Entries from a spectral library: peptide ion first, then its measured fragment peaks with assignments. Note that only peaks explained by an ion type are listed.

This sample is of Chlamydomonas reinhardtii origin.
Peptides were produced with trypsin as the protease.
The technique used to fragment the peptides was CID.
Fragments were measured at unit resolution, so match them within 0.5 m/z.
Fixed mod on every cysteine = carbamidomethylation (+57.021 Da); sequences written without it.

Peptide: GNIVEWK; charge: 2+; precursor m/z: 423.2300
129.2:7 <y1-H2O>
147.1:6 <y1>
172.1:21 <b2>
257.1:15 <a3>
285.2:30 <b3>
333.2:15 <y2>
367.2:23 <b4-NH3>
384.2:15 <b4>
385.3:4 <b4 M+1>
413.9:58 <precursor-H2O(2+)>
444.3:6 <y3-H2O>
462.2:59 <y3>
463.2:11 <y3 M+1>
496.2:6 <b5-NH3>
513.2:8 <b5>
561.2:100 <y4>
562.2:29 <y4 M+1>
674.3:35 <y5>
675.3:14 <y5 M+1>
699.3:5 <b6>
Certainty: confident

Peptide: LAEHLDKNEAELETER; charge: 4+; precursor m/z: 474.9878
185.1:5 <b2>
304.2:6 <y2>
324.3:14 <y5(2+)>
374.7:13 <b10(3+)>
405.2:54 <y3>
406.2:10 <y3 M+1>
417.7:84 <b11(3+)>
451.3:6 <b4>
455.4:39 <b12(3+)>
525.9:5 <b9(2+)>
534.2:40 <y4>
535.2:9 <y4 M+1>
561.4:13 <b10(2+)>
571.8:26 <y14(3+)>
617.0:12 <b11-H2O(2+)>
625.9:100 <b11(2+)>
629.2:5 <y5-H2O>
647.3:18 <y5>
682.5:42 <b12(2+)>
747.0:10 <b13(2+)>
Certainty: confident

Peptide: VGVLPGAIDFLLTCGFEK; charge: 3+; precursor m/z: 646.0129
258.2:17 <y2-H2O>
369.3:34 <b4>
371.2:24 <y6(2+)>
423.3:15 <y3>
466.4:19 <b5>
480.3:31 <y4>
485.4:15 <b10(2+)>
542.0:43 <b11(2+)>
594.4:22 <b7>
598.6:55 <b12(2+)>
623.3:36 <y5-NH3>
640.2:20 <y5>
741.3:100 <y6>
742.3:36 <y6 M+1>
775.6:94 <y14-H2O(2+)>
784.5:80 <y14(2+)>
822.5:17 <b9>
831.0:22 <b16(2+)>
841.1:16 <y15(2+)>
854.4:61 <y7>
855.4:29 <y7 M+1>
969.5:43 <b10>
970.5:21 <b10 M+1>
1082.6:57 <b11>
1083.6:38 <b11 M+1>
Certainty: confident

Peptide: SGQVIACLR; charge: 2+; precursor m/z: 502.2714
175.1:12 <y1>
260.1:44 <y4(2+)>
273.0:19 <b3>
288.2:21 <y2>
344.2:11 <a4>
372.1:45 <b4>
373.1:10 <b4 M+1>
448.2:30 <y3>
457.3:9 <a5>
467.2:15 <b5-H2O>
485.2:100 <b5>
486.2:18 <b5 M+1>
493.0:61 <precursor-H2O(2+)>
519.2:90 <y4>
520.3:17 <y4 M+1>
556.2:21 <b6>
632.3:93 <y5>
633.3:24 <y5 M+1>
731.4:42 <y6>
732.4:19 <y6 M+1>
829.5:16 <b8>
Certainty: confident

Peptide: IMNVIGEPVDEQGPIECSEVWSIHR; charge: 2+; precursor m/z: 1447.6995
512.2:12 <y4>
698.4:26 <y5>
699.4:8 <y5 M+1>
740.4:20 <b7-NH3>
757.3:10 <b7 or y12(2+)>
797.5:15 <y6>
926.5:9 <y7>
953.6:6 <b9>
1013.6:13 <y8>
1014.5:7 <y8 M+1>
1060.8:12 <y18-H2O(2+)>
1068.6:8 <b10>
1069.8:56 <y18(2+)>
1125.3:10 <y19-H2O(2+)>
1153.8:9 <y20-H2O(2+)>
1162.9:48 <y20(2+)>
1173.6:38 <y9>
1174.6:19 <y9 M+1>
1219.4:26 <y21(2+)>
1268.9:13 <y22(2+)>
1302.6:42 <y10>
1303.7:21 <y10 M+1>
1325.9:38 <y23(2+)>
1382.8:7 <b13>
1415.8:8 <y11>
1512.8:42 <y12>
1513.8:25 <y12 M+1>
1569.9:85 <y13>
1570.8:61 <y13 M+1>
1593.0:7 <b15>
1680.0:7 <y14-H2O>
1680.9:19 <y14-NH3>
1681.8:13 <y14-NH3 M+1>
1697.8:25 <y14>
1698.9:22 <y14 M+1>
1808.9:20 <y15-H2O>
1826.9:100 <y15>
1827.9:79 <y15 M+1>
1941.9:40 <y16>
1942.9:40 <y16 M+1>
Certainty: confident

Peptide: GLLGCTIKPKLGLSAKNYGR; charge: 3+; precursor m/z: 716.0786
483.4:8 <b5-H2O or y9(2+)>
509.4:13 <y4>
539.9:7 <y10(2+)>
602.9:23 <y16(3+)>
622.0:49 <y17(3+)>
637.5:36 <y5>
638.4:10 <y5 M+1>
652.6:33 <y12(2+)>
659.6:100 <y18(3+)>
687.4:7 <a7>
697.4:45 <y19(3+) or b7-H2O>
773.3:16 <y14(2+)>
795.5:20 <y7>
796.4:9 <y7 M+1>
819.6:23 <b16(2+)>
823.8:32 <y15(2+)>
876.5:7 <b17(2+)>
903.7:29 <y16(2+)>
932.0:42 <y17(2+)>
965.5:16 <y9>
966.5:7 <y9 M+1>
988.8:45 <y18(2+)>
1060.6:7 <y10-H2O>
1188.6:8 <y11-H2O>
1303.8:8 <y12>
Certainty: confident